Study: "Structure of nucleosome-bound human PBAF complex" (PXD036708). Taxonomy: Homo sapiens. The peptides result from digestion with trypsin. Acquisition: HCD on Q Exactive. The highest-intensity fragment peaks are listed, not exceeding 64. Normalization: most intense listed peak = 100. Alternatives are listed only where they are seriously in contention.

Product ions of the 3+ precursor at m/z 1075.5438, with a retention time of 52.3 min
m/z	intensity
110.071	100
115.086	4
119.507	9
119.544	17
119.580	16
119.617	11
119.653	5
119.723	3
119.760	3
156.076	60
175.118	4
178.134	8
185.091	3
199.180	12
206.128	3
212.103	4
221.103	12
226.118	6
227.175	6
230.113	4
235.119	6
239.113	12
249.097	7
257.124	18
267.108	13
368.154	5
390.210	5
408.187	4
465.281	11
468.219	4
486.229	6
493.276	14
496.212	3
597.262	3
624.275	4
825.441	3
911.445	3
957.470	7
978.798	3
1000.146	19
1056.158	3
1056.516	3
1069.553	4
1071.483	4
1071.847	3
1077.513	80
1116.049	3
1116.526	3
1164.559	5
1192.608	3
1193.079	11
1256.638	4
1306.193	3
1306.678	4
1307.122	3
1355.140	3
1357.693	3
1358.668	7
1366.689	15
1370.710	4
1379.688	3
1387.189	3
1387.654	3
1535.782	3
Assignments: y1 (156.076), y2 (257.124), y4 (486.229), y12 (1379.688), y13 (1535.782), y24++ (1366.689), y26+++ (1000.146), b2 (227.175), b4 (493.276), b10 (1116.526), b21++ (1192.608), b22++ (1256.638), y2-H2O (239.113), y3-NH3 (368.154), y4-H2O (468.219), y5-NH3 (597.262), a2 (199.180), a4 (465.281), prec-H2O+++ (1069.553), PS internal (185.091), QT-H2O internal (212.103), PQ internal (226.118), QT internal (230.113), HP internal (235.119), EH-H2O internal (249.097), EH internal (267.108), PSSSH internal (496.212), PSSSHQ internal (624.275), Imm-H (110.071)
Likeliest peptide: LIEHPSSSHQMLSEIRPQAIEQVQTQTH, probability 0.90
Mods: none
Elemental formula: C137H222N42O46S
Calculated mass: 3223.6044 Da
Share of listed intensity explained: 57%
Bonds covered: 10 of 27
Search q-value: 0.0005
From protein: AT-rich interactive domain-containing protein 2 (ARID2, Q68CP9)
Position in protein: 467-494
Protein's organism: Homo sapiens
Order not fixed by the main ion series: E3-H4, P5-Q10, M11-I15, P17-E21, V23-Q24, T25-Q26